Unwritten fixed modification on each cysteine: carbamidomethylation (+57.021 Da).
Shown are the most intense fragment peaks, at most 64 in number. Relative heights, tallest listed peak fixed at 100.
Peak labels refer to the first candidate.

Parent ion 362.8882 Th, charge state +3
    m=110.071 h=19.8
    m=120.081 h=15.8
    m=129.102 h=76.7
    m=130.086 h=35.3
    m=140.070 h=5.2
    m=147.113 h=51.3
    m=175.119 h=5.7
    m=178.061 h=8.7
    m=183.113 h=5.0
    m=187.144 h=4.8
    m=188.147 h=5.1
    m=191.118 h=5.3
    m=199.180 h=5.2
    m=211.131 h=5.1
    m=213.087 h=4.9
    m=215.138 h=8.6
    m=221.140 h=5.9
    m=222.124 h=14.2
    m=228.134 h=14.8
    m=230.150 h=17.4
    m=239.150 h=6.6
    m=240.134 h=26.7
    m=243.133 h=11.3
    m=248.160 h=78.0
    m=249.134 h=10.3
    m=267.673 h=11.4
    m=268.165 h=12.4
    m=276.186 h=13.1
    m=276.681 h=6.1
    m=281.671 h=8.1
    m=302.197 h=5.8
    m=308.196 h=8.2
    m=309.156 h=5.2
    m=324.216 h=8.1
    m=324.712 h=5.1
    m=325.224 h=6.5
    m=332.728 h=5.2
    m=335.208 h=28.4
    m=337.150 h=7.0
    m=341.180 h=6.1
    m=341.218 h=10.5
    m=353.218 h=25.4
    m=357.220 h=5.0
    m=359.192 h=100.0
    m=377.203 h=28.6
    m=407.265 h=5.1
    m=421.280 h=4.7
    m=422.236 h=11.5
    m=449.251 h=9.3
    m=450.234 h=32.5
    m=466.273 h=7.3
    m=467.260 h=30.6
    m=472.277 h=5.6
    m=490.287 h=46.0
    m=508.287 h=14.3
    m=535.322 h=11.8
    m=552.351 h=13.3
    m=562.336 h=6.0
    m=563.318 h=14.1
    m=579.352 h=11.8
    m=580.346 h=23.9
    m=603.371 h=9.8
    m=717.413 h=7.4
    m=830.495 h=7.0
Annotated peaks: b2-H2O++ at 120.081 | y1-H2O at 129.102 | y1-NH3 at 130.086 | y1 at 147.113 | internal-LE-CO at 215.138 | internal-LN at 228.134 | y2-H2O at 230.150 | b2-H2O at 239.150 | b2-NH3 at 240.134 | internal-LE at 243.133 | y2 at 248.160 | internal-LNL at 341.218 | b3-NH3 at 353.218 | y3-H2O at 359.192 | y3 at 377.203 | b4-H2O at 466.273 | b4-NH3 at 467.260 | y4-H2O at 472.277 | y4 at 490.287 | b5-NH3 at 580.346 | y5 at 603.371 | y6 at 717.413 | y7 at 830.495
Leading candidate: QKLNLLETK
Certainty: almost certain
Chemical formula: C48H87N13O15
Calculated mass: 1085.6445 Da
Matched intensity: 63%
Cleavages seen: 7 of 8
Source protein: Protein PAT1 homolog 1 (PATL1, Q86TB9)
Location: 754-762
Neutral mass: 1085.643 Da
Stretches of unproven order: Q1-K2

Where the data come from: The sample material stems from Homo sapiens. Cleavage enzyme: trypsin. Ion dissociation was performed by HCD.